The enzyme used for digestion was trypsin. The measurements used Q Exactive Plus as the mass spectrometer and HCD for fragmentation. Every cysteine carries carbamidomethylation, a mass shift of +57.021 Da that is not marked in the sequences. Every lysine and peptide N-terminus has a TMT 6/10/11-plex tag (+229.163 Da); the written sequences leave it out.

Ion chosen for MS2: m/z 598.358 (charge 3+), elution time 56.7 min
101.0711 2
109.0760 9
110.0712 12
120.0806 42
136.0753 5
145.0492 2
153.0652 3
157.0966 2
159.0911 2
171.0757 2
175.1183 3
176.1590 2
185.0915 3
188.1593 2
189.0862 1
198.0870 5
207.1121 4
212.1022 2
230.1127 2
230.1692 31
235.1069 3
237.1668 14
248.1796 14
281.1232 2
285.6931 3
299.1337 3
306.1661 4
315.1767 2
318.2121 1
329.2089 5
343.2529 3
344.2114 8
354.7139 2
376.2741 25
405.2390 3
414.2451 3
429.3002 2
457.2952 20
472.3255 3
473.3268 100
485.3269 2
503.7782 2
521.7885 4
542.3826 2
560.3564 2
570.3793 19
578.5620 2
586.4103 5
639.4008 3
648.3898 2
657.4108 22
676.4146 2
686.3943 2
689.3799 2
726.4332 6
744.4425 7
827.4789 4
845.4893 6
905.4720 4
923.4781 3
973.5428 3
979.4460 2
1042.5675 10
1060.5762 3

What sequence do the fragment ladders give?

For the precursor at m/z 598.358 in charge state 3+, the neutral mass is 1792.052 Da.

y ladder, starting at 19.018 for water plus a proton, read from the C-terminus:
y1 376.2741: +357.2563 = K(+229.16)
y2 473.3268: +97.0527 = P
y3 586.4103: +113.0835 = L/I
Going from the last y ion to the whole peptide (MH+): 1206.65 = unidentified residues

b ions: N-terminus first, starting mass one proton (1.007):
b1 344.2114: +343.2041 = N with the terminal +229.16
b2 457.2952: +113.0838 = L/I
b3 570.3793: +113.0841 = L/I
b4 657.4108: +87.0315 = S
b5 744.4425: +87.0317 = S
b6 845.4893: +101.0468 = T
b7 973.5428: +128.0535 = Q
b8 1060.5762: +87.0334 = S

From b 1060.5762, y 586.4103 and the neutral mass: 147.08 = F

Peptide: NLLSSTQSFIPK | calculated mass: 1792.050 Da. Caveat: nothing in these steps tells L from I.

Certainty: 0.99
Fragment matches: y1 = 376.27, y2 = 473.33, y2 2+ = 237.17, y3 = 586.41, b1 = 344.21, b2 = 457.30, b3 = 570.38, b4 = 657.41, b5 = 744.44, b6 = 845.49, b7 = 973.54, b8 = 1060.58, b4-H2O = 639.40, b5-H2O = 726.43, b6-H2O = 827.48, b8-H2O = 1042.57, a2 = 429.30, a3 = 542.38, int(ST-H2O) = 171.08, int(ST) = 189.09, int(SF-CO) = 207.11, int(TQ-H2O) = 212.10, int(TQ) = 230.11, int(SF) = 235.11, Imm-Q = 101.07, Imm-F = 120.08, tag ion = 230.17